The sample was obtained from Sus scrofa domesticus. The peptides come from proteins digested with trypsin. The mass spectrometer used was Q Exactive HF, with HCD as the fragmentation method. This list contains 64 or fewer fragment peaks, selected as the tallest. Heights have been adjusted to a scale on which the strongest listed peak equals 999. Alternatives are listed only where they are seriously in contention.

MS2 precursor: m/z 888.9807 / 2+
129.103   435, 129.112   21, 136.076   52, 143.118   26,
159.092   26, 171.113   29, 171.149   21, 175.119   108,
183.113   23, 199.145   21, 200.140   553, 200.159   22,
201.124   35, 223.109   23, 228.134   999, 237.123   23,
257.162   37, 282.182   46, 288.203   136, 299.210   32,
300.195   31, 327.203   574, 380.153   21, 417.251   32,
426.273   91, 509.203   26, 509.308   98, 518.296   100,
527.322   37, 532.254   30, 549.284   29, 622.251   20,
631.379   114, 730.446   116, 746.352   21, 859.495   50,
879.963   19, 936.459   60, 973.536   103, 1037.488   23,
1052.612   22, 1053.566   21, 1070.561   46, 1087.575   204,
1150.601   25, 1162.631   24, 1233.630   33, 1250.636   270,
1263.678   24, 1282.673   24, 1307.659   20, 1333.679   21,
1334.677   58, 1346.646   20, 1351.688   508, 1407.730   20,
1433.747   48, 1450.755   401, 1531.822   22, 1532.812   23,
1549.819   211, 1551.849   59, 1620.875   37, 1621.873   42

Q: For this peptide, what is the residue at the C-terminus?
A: R = arginine.

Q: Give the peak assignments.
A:
| m/z | ion |
|---|---|
| 175.119 | y1 +R |
| 288.203 | y2 +I |
| 417.251 | y3 +E |
| 518.296 | y4 +T |
| 631.379 | y5 +I |
| 730.446 | y6 +V |
| 859.495 | y7 +E |
| 973.536 | y8 +N |
| 1087.575 | y9 +N |
| 1250.636 | y10 +Y |
| 1351.688 | y11 +T |
| 1450.755 | y12 +V |
| 1549.819 | y13 +V |
| 1620.875 | y14 +A |
| 228.134 | b2 +[Carbamidomethyl]-VA |
| 327.203 | b3 +V |
| 426.273 | b4 +V |
| 527.322 | b5 +T |
| 1333.679 | y11-H2O |
| 1531.822 | y13-H2O |
| 1532.812 | y13-NH3 |
| 509.308 | b5-H2O |
| 129.103 | a1 |
| 200.140 | a2 |
| 299.210 | a3 |
| 143.118 | internal AV-CO |
| 171.113 | internal AV |
| 171.149 | internal VV-CO |
| 183.113 | internal VT-H2O |
| 199.145 | internal VV |
| 201.124 | internal VT |
| 282.182 | internal VVT-H2O |
| 300.195 | internal VVT |
| 129.112 | immonium R |
| 136.076 | immonium Y |
| 1621.873 | y14 isotope |

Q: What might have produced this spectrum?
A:
#1 [Carbamidomethyl]-VAVVTYNNEVITEIR | strong